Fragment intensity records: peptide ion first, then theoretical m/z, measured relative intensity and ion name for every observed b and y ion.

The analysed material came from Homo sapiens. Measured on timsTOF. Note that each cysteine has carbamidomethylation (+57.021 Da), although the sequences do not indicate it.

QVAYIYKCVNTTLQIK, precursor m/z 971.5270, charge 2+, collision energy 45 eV
1441.714 [54%] "b12+"
1367.735 [72%] "y11+"
1204.672 [81%] "y10+"
1076.577 [62%] "y9+"
916.546 [96%] "y8+"
817.478 [80%] "y7+"
575.319 [30%] "b5+"
462.235 [100%] "b4+"
299.171 [47%] "b3+"

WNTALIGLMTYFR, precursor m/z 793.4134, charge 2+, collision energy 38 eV
1399.740 [31%] "y12+"
1285.697 [16%] "y11+"
1184.650 [26%] "y10+"
1113.613 [63%] "y9+"
1000.528 [41%] "y8+"
887.444 [89%] "y7+"
830.423 [41%] "y6+"
756.404 [15%] "b7+"
717.339 [61%] "y5+"
699.382 [60%] "b6+"
586.298 [44%] "y4+"
485.251 [68%] "y3+"
473.214 [30%] "b4+"
402.177 [55%] "b3+"
322.187 [40%] "y2+"
301.130 [100%] "b2+"

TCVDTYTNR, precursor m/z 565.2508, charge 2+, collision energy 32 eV
1028.447 [24%] "y8+"
868.416 [54%] "y7+"
769.348 [100%] "y6+"
740.292 [20%] "b6+"
654.321 [32%] "y5+"
577.229 [14%] "b5+"
553.273 [30%] "y4+"
476.181 [17%] "b4+"
390.210 [31%] "y3+"
361.154 [26%] "b3+"
262.086 [26%] "b2+"

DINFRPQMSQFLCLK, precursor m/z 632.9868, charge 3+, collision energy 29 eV
1026.511 [12%] "y8+"
1002.483 [25%] "b8+"
895.471 [15%] "y7+"
871.442 [20%] "b7+"
834.921 [100%] "y13++"
819.382 [15%] "b13++"
808.439 [23%] "y6+"
777.900 [40%] "y12++"
704.365 [25%] "y11++"
680.380 [21%] "y5+"
646.331 [33%] "b5+"
626.315 [44%] "y10++"
545.261 [52%] "b9++"
533.312 [49%] "y4+"
513.759 [66%] "y8++"
501.745 [38%] "b8++"
448.239 [30%] "y7++"
436.225 [30%] "b7++"
420.228 [77%] "y3+"
404.723 [52%] "y6++"
372.195 [57%] "b6++"
343.161 [52%] "b3+"
229.118 [50%] "b2+"

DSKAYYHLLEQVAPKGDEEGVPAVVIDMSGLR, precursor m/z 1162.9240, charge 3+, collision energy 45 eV
1256.703 [36%] "y12+"
1165.569 [42%] "b21++"
1157.635 [70%] "y11+"
1060.582 [84%] "y10+"
989.545 [66%] "y9+"
872.457 [78%] "b15++"
872.433 [72%] "y17++"
791.408 [47%] "y7+"
786.409 [57%] "y15++"
678.324 [66%] "y6+"
579.321 [100%] "y11++"
563.297 [52%] "y5+"
432.257 [73%] "y4+"

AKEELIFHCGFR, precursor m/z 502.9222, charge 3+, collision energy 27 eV
1178.578 [39%] "y9+"
1128.551 [16%] "b9+"
1049.535 [17%] "y8+"
936.451 [41%] "y7+"
831.461 [20%] "b7+"
823.367 [24%] "y6+"
718.361 [23%] "y11++"
684.393 [36%] "b6+"
676.298 [28%] "y5+"
654.314 [39%] "y10++"
589.792 [100%] "y9++"
539.240 [60%] "y4+"
525.271 [35%] "y8++"
484.764 [56%] "b8++"
468.729 [35%] "y7++"
458.225 [30%] "b4+"
412.187 [51%] "y6++"
379.209 [59%] "y3+"
329.182 [52%] "b3+"
322.187 [33%] "y2+"

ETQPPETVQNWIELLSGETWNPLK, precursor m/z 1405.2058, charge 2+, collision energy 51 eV
1423.685 [100%] "b12+"
1144.600 [42%] "y10+"
1031.516 [36%] "y9+"
882.420 [46%] "b8+"
758.420 [81%] "y6+"
357.250 [33%] "y3+"

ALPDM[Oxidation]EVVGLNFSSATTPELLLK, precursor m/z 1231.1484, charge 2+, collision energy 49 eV
1420.768 [46%] "y13+"
1155.571 [96%] "b11+"
1041.529 [68%] "b10+"
928.444 [51%] "b9+"
871.423 [50%] "b8+"
813.508 [68%] "y7+"
712.460 [100%] "y6+"
373.281 [85%] "y3+"

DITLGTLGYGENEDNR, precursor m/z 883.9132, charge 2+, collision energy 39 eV
1538.708 [50%] "y14+"
1324.576 [67%] "y12+"
1267.555 [32%] "y11+"
1166.507 [66%] "y10+"
1053.423 [100%] "y9+"
996.402 [40%] "y8+"
991.509 [54%] "b10+"
934.488 [31%] "b9+"
833.338 [88%] "y7+"
776.317 [49%] "y6+"
771.425 [78%] "b8+"
714.403 [36%] "b7+"
647.274 [75%] "y5+"
601.319 [90%] "b6+"
533.231 [49%] "y4+"
500.271 [72%] "b5+"
443.250 [60%] "b4+"
404.189 [83%] "y3+"
330.166 [84%] "b3+"
289.162 [76%] "y2+"